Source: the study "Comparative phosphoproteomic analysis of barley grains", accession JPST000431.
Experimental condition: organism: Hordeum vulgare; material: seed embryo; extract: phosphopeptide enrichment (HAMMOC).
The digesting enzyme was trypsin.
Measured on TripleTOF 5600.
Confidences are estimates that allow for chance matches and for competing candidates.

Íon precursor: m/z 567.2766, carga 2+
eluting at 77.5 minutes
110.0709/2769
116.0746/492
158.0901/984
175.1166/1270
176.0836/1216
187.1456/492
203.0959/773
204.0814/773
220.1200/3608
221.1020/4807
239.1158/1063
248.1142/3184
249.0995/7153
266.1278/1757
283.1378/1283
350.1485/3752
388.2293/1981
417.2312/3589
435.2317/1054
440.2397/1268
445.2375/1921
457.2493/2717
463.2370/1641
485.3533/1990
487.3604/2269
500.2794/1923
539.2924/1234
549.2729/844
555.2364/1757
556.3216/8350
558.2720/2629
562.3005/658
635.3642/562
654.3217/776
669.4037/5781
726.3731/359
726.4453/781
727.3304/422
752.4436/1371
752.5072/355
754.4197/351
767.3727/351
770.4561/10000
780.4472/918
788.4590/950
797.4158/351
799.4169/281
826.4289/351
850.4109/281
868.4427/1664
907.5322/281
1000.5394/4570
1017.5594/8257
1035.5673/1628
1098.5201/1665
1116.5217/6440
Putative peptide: QHTLVS[Phospho]GGVR
Match probability: 99%
Other contenders: n/a
Mods: phosphorylation on S6
Elemental formula: C44H77N16O17P
Mass error: -0.3 ppm
Backbone bonds with an ion: 5 of 9
Stretches of unproven order: Q1-H2, L4-V5, G7-V9
Interpreted peaks: 770.4561 [y8-H3PO4+]; 556.3216 [y6-H3PO4+]; 249.0995 [b2-NH3+]; 669.4037 [y7-H3PO4+]; 221.1020 [HT-H2O internal]; 350.1485 [b3-NH3+]; 248.1142 [b2-H2O+]; 110.0709 [imm H]; 457.2493 [y5-H3PO4+]; 558.2720 [precursor-H2O++]; 388.2293 [y4+]; 266.1278 [b2+]; 555.2364 [y5+]; 868.4427 [y8+]; 463.2370 [b4-NH3+]; 175.1166 [y1+]; 239.1158 [HT internal]; 158.0901 [y1-NH3+]; 562.3005 [b5-NH3+]; 767.3727 [y7+]; 850.4109 [y8-H2O+]